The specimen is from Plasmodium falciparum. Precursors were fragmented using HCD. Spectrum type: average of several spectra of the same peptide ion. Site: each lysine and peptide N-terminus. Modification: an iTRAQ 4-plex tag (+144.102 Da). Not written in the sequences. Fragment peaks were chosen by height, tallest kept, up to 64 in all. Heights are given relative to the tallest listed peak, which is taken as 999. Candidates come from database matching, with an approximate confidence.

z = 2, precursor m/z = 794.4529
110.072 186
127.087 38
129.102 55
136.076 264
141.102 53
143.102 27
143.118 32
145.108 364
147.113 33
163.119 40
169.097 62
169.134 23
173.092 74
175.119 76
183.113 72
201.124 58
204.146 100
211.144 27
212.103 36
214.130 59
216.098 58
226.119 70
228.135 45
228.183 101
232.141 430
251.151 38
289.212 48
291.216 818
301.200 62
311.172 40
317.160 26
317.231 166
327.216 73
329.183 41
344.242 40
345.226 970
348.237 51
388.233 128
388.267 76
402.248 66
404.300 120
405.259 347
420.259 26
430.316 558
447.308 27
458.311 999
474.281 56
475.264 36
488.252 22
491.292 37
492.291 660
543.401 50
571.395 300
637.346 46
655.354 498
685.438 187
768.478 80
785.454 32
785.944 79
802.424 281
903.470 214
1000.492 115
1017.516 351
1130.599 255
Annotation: 458.311 = b(3), 345.226 = b(2), 291.216 = y(1), 492.291 = y(3), 430.316 = a(3), 655.354 = y(4), 232.141 = b(1), 145.108 = intact tag, 1017.516 = y(7), 405.259 = y(2), 571.395 = b(4), 802.424 = y(5), 136.076 = imm(Y), 1130.599 = y(8), 903.470 = y(6), 685.438 = b(5), 317.231 = a(2), 388.233 = y(2)-NH3, 1000.492 = y(7)-NH3, 204.146 = a(1), 768.478 = b(6)-H2O, 785.944 = prec-NH3^2+, 327.216 = b(2)-H2O, 216.098 = NT internal, 474.281 = y(3)-H2O, 543.401 = a(4), 637.346 = y(4)-H2O, 228.135 = IN internal, 329.183 = INT internal, 311.172 = INT-H2O internal, 475.264 = y(3)-NH3, 785.454 = prec-H2O^2+
Peptide call: SLIINTFYSNK (prob. 99%)
Calculated mass: 1586.8912 Da; Explained intensity: 83%; Bonds covered: 10 of 10; Stretches of unproven order: none